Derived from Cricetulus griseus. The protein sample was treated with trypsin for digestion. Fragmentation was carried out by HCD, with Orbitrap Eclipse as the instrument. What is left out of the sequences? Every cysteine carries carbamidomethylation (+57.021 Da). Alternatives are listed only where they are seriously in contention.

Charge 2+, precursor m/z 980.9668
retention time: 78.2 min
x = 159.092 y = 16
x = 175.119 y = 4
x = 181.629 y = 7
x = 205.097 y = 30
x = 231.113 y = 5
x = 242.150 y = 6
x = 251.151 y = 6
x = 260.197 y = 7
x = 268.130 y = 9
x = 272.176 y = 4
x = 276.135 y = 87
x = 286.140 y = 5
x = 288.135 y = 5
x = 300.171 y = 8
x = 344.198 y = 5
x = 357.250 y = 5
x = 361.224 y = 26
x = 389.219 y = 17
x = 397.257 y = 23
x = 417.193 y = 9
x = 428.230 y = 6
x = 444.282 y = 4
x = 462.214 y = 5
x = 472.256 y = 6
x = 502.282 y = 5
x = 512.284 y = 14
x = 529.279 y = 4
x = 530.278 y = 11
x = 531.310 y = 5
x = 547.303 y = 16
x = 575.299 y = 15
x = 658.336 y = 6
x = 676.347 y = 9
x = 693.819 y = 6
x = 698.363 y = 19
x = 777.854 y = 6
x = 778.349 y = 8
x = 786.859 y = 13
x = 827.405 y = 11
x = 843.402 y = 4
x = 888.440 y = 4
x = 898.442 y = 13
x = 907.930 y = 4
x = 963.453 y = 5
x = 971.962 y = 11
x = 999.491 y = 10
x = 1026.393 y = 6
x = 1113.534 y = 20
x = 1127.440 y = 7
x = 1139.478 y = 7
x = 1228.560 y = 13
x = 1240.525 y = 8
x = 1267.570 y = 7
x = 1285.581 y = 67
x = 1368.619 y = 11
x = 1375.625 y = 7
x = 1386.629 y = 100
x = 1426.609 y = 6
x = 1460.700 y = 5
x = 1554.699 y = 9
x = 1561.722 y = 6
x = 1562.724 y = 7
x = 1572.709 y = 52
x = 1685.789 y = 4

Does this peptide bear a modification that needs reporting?
None.

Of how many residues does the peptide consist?
Its length is 17 residues.

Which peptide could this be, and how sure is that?
FGALWTGDNTAEWDHLK (confidence 0.99)

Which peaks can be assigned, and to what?
y12: 1386.63
b3: 276.14
y11: 1285.58
y13: 1572.71
b2: 205.10
a4: 361.22
y3: 397.26
y9: 1113.53
y5: 698.36
b4: 389.22
imm W: 159.09
a5: 547.30
b5: 575.30
y4: 512.28
y13^2+: 786.86
y7: 898.44
y10: 1228.56
y6: 827.41
y12-H2O: 1368.62
parent-H2O^2+: 971.96
y8: 999.49
y13-H2O: 1554.70
b6: 676.35
y13-NH3^2+: 778.35
internal LW: 300.17
y11-H2O: 1267.57
y2: 260.20
internal GAL: 242.15
internal HL: 251.15
internal GALW: 428.23
internal ALWT: 472.26
y13-H2O^2+: 777.85
b6-H2O: 658.34
y12^2+: 693.82
internal WT: 288.14
y14^2+: 843.40
internal LW-CO: 272.18
y14: 1685.79

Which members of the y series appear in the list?
y2, y3, y4, y5, y6, y7, y8, y9, y10, y11, y12, y13 and y14.

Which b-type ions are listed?
b2, b3, b4, b5 and b6.